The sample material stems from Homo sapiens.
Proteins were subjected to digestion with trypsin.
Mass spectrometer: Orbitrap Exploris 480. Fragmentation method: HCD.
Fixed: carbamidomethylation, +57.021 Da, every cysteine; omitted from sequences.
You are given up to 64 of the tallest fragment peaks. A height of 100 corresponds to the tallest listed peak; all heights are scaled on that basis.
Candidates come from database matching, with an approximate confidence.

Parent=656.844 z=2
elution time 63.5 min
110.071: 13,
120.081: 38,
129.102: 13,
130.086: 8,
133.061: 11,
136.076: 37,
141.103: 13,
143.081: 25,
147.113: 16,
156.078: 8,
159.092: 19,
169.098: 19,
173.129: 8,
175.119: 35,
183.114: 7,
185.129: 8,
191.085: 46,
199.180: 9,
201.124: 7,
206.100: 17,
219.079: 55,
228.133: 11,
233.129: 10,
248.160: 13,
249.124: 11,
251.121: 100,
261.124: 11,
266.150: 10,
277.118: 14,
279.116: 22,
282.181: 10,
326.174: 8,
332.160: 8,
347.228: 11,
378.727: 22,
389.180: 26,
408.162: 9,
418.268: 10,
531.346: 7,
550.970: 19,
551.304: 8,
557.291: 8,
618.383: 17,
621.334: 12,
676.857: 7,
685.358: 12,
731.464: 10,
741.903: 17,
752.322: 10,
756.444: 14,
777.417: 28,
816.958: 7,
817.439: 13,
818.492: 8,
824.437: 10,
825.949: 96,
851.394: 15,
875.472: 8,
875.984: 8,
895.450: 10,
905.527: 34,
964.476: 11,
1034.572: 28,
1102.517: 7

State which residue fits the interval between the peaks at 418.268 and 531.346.
The distance between the peaks is 113.078, which fits the residue mass of leucine or isoleucine (L/I), 113.084.

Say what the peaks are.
[(120.08, "F immonium"), (129.10, "y1-H2O"), (130.09, "y1-NH3"), (147.11, "y1"), (248.16, "y2"), (251.12, "a2"), (279.12, "b2"), (347.23, "y3"), (408.16, "b3"), (418.27, "y4"), (531.35, "y5"), (618.38, "y6"), (731.46, "y7"), (818.49, "y8"), (905.53, "y9"), (1034.57, "y10")]

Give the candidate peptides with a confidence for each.
#1 MFESSLSLAVTK, probability 99%

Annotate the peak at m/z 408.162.
m/z 408.162, ion b3, the first 3 residues (MFE), charge 1+.